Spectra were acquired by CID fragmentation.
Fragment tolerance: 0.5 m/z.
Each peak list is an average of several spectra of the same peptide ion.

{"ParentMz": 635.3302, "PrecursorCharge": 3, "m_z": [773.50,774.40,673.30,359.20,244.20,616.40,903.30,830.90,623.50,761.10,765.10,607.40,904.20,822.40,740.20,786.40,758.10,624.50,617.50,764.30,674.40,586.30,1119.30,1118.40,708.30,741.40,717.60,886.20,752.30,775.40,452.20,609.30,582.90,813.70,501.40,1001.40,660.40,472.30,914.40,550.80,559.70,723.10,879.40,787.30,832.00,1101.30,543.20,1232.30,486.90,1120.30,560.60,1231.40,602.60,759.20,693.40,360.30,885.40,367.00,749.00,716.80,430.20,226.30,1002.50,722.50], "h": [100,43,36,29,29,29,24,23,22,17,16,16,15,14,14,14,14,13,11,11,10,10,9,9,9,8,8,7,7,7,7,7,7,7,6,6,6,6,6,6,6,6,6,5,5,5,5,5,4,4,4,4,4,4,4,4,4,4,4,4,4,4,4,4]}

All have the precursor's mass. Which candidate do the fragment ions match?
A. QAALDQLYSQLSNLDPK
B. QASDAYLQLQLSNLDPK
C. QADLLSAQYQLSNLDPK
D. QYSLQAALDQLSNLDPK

Choose A, QAALDQLYSQLSNLDPK.

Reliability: 99%
What each peak is: 244.20 -> y_2 | 359.20 -> y_3 | 360.30 -> y_3 13C | 452.20 -> b_8++ | 472.30 -> y_4 | 501.40 -> y_9++ | 550.80 -> b_10-H2O++ | 559.70 -> b_10++ | 582.90 -> y_10++ | 586.30 -> y_5 | 607.40 -> b_11-H2O++ | 609.30 -> b_6-H2O | 616.40 -> b_11++ | 673.30 -> y_6 | 674.40 -> y_6 13C | 716.80 -> b_13++ | 740.20 -> b_7 | 761.10 -> y_13++ | 764.30 -> b_14-H2O++ | 773.50 -> b_14++ | 786.40 -> y_7 | 787.30 -> y_7 13C | 830.90 -> b_15++ | 885.40 -> b_8-H2O | 903.30 -> b_8 | 904.20 -> b_8 13C | 914.40 -> y_8 | 1001.40 -> y_9 | 1002.50 -> y_9 13C | 1118.40 -> b_10 | 1231.40 -> b_11